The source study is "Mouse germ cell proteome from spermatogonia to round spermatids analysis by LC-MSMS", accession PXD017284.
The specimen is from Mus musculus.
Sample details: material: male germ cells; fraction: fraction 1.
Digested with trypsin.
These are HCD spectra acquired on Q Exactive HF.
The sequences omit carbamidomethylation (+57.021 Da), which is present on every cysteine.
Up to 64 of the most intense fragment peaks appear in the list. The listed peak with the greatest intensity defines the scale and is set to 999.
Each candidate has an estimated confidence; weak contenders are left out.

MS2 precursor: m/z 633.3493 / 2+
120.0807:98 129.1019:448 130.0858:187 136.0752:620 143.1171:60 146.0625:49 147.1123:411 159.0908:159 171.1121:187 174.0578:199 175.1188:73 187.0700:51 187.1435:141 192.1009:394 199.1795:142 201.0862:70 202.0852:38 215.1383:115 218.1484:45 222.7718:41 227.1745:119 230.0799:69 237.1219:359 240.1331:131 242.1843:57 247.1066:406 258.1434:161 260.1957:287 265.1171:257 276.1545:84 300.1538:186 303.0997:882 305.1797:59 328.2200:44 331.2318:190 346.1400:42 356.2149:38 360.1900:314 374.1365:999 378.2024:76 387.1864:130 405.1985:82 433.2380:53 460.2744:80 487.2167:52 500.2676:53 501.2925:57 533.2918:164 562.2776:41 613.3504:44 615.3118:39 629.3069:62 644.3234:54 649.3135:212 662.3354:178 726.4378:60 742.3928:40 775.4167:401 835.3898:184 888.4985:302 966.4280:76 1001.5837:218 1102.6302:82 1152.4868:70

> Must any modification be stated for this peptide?
None.

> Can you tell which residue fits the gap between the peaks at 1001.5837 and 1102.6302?
The gap is 101.0465, which matches threonine (T), residue mass 101.0477.

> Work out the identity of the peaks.
y1-H2O at 129.10 | y1-NH3 at 130.09 | immonium Y at 136.08 | y1 at 147.11 | internal TL-CO at 187.14 | internal LL-CO at 199.18 | internal TL at 215.14 | internal LL at 227.17 | a2 at 237.12 | b2-H2O at 247.11 | y2-H2O at 258.14 | b2 at 265.12 | y2 at 276.15 | internal TLL at 328.22 | internal LLE at 356.21 | b3-H2O at 360.19 | b3 at 378.20 | y3-H2O at 387.19 | y3 at 405.20 | internal LEKE at 500.27 | y8²⁺ at 501.29 | y4 at 533.29 | y5-H2O at 644.32 | y5 at 662.34 | y6 at 775.42 | y7 at 888.50 | y8 at 1001.58 | y9 at 1102.63

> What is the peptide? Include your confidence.
YTLLLEKEEK, probability 99%

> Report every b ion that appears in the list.
b2 and b3.

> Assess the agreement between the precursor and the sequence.
Theory gives m/z 633.3530; the error is then -5.9 ppm.

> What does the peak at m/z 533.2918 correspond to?
At m/z 533.2918 the ion is y4, which denotes the last 4 residues (KEEK), charge 1+.